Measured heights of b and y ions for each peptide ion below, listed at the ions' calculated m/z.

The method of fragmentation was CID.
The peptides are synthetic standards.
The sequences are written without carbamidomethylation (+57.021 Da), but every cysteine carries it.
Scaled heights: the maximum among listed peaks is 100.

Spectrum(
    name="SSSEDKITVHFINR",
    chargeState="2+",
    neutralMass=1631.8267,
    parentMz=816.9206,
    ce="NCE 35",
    x=np.array([289.162, 391.146, 402.246, 424.703, 443.748, 500.290, 506.173, 549.314, 564.338, 616.301, 621.851, 634.268, 672.843, 686.373, 729.889, 747.352, 773.405, 785.442, 848.400, 886.489, 947.468, 999.573, 1084.527, 1127.668, 1231.595, 1242.695, 1344.679, 1458.722]),
    intensity=np.array([3, 2, 7, 1, 2, 6, 8, 24, 26, 4, 13, 9, 1, 74, 26, 33, 5, 28, 7, 100, 18, 51, 15, 15, 7, 5, 6, 4]),
    assignment=["y2+", "b4+", "y3+", "b8++", "y7++", "y8++", "b5+", "y4+", "y9++", "b11++", "y10++", "b6+", "b12++", "y5+", "y12++", "b7+", "y13++", "y6+", "b8+", "y7+", "b9+", "y8+", "b10+", "y9+", "b11+", "y10+", "b12+", "b13+"]
)

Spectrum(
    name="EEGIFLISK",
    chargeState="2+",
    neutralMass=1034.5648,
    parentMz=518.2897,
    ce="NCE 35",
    x=np.array([234.145, 259.092, 347.229, 389.247, 429.198, 460.313, 607.381, 720.465, 777.487]),
    intensity=np.array([11, 2, 11, 2, 1, 18, 100, 1, 9]),
    assignment=["y2+", "b2+", "y3+", "y7++", "b4+", "y4+", "y5+", "y6+", "y7+"]
)

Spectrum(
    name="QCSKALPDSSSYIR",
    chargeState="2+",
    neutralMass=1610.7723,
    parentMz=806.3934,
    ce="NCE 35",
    x=np.array([662.349, 688.345, 712.362, 742.364, 900.424, 924.442, 1037.526, 1108.563, 1323.690]),
    intensity=np.array([4, 16, 32, 8, 4, 100, 28, 24, 8]),
    assignment=["y12++", "b6+", "y6+", "y13++", "b8+", "y8+", "y9+", "y10+", "y12+"]
)

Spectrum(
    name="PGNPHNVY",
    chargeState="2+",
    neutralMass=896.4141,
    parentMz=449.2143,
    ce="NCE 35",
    x=np.array([182.081, 252.122, 269.124, 281.150, 309.143, 358.677, 395.193, 503.236, 532.251, 617.279, 629.304, 716.347]),
    intensity=np.array([45, 5, 6, 5, 10, 100, 3, 7, 3, 8, 16, 46]),
    assignment=["y1+", "b5++", "b3+", "y2+", "b6++", "b7++", "y3+", "b5+", "y4+", "b6+", "y5+", "b7+"]
)

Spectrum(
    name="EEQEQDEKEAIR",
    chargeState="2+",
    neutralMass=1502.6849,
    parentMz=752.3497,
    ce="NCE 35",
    x=np.array([288.203, 359.240, 488.283, 516.194, 559.278, 616.378, 623.307, 687.828, 745.420, 860.447, 888.322, 988.506, 1117.548, 1145.459, 1216.496, 1329.580]),
    intensity=np.array([8, 50, 67, 8, 17, 83, 67, 58, 92, 100, 8, 83, 50, 25, 8, 25]),
    assignment=["y2+", "y3+", "y4+", "b4+", "y9++", "y5+", "y10++", "y11++", "y6+", "y7+", "b7+", "y8+", "y9+", "b9+", "b10+", "b11+"]
)

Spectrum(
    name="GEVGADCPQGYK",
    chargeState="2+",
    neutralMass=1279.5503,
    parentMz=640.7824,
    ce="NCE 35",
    x=np.array([187.071, 286.140, 310.176, 343.161, 367.198, 414.198, 434.187, 469.705, 495.256, 498.216, 529.225, 547.750, 592.309, 612.272, 689.256, 752.340, 867.367, 914.367, 938.404, 971.389, 995.425, 1094.494, 1134.452]),
    intensity=np.array([3, 10, 2, 7, 11, 10, 1, 2, 2, 5, 11, 100, 21, 3, 10, 28, 39, 10, 15, 3, 55, 5, 10]),
    assignment=["b2+", "b3+", "y2+", "b4+", "y3+", "b5+", "y7++", "y8++", "y4+", "y9++", "b6+", "y10++", "y5+", "y11++", "b7+", "y6+", "y7+", "b9+", "y8+", "b10+", "y9+", "y10+", "b11+"]
)

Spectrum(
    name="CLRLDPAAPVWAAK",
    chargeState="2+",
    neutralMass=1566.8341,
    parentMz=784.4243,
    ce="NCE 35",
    x=np.array([289.187, 413.716, 430.223, 449.234, 475.266, 497.761, 543.307, 547.295, 574.335, 640.334, 658.334, 671.388, 675.853, 711.372, 742.425, 755.387, 826.424, 897.461, 910.515, 1025.542, 1093.582, 1138.625, 1279.662, 1350.699, 1421.736]),
    intensity=np.array([3, 2, 2, 2, 8, 5, 4, 4, 2, 12, 100, 36, 19, 6, 6, 2, 5, 41, 85, 3, 27, 2, 9, 11, 10]),
    assignment=["y3+", "b7++", "b3+", "b8++", "y4+", "b9++", "b4+", "b10++", "y5+", "b11++", "b5+", "y6+", "b12++", "b13++", "y7+", "b6+", "b7+", "b8+", "y9+", "y10+", "b10+", "y11+", "b11+", "b12+", "b13+"]
)

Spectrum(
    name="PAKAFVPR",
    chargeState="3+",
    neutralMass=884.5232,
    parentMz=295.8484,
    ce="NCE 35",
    x=np.array([136.589, 169.097, 175.119, 186.124, 258.152, 272.172, 307.687, 359.224, 368.229, 371.240, 394.742, 515.298, 518.309, 589.346]),
    intensity=np.array([5, 4, 4, 1, 7, 100, 16, 4, 3, 10, 19, 2, 2, 2]),
    assignment=["y2++", "b2+", "y1+", "y3++", "b5++", "y2+", "b6++", "y6++", "b4+", "y3+", "y7++", "b5+", "y4+", "y5+"]
)

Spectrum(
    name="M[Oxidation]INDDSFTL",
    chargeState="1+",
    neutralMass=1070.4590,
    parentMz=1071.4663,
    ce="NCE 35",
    x=np.array([375.170, 490.197, 582.277, 605.224, 692.256, 697.304, 811.347, 839.324, 924.431, 940.372]),
    intensity=np.array([7, 14, 2, 41, 34, 2, 37, 80, 2, 100]),
    assignment=["b3+", "b4+", "y5+", "b5+", "b6+", "y6+", "y7+", "b7+", "y8+", "b8+"]
)

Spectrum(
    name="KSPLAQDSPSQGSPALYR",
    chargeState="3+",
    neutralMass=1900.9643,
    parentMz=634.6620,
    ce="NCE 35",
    x=np.array([216.134, 310.182, 313.187, 338.182, 353.698, 382.208, 414.217, 426.271, 446.238, 451.266, 462.743, 489.754, 497.308, 506.259, 522.303, 538.280, 570.288, 581.796, 598.799, 619.356, 625.367, 642.315, 690.841, 703.339, 706.388, 726.360, 738.857, 740.394, 763.410, 782.902, 827.426, 843.926, 864.434, 887.442, 891.468, 924.479, 978.500, 1011.511, 1075.553, 1139.569, 1196.591, 1283.623]),
    intensity=np.array([3, 22, 5, 9, 3, 1, 5, 8, 8, 6, 4, 1, 25, 10, 7, 59, 46, 16, 25, 100, 33, 5, 1, 18, 19, 3, 9, 12, 65, 6, 45, 24, 5, 2, 12, 3, 6, 18, 3, 3, 1, 4]),
    assignment=["b2+", "y5++", "b3+", "y2+", "y6++", "y7++", "b8++", "b4+", "y8++", "y3+", "b9++", "y9++", "b5+", "b10++", "y4+", "y10++", "b11++", "y11++", "b12++", "y5+", "b6+", "b13++", "b14++", "y13++", "y6+", "b15++", "y14++", "b7+", "y7+", "b16++", "b8+", "y16++", "b17++", "y17++", "y8+", "b9+", "y9+", "b10+", "y10+", "b11+", "b12+", "b13+"]
)

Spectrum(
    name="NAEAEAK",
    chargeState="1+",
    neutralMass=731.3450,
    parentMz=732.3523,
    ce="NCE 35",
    x=np.array([218.150, 315.130, 347.193, 386.167, 418.230, 515.210, 547.272, 586.247, 618.309]),
    intensity=np.array([10, 17, 11, 31, 47, 33, 20, 100, 16]),
    assignment=["y2+", "b3+", "y3+", "b4+", "y4+", "b5+", "y5+", "b6+", "y6+"]
)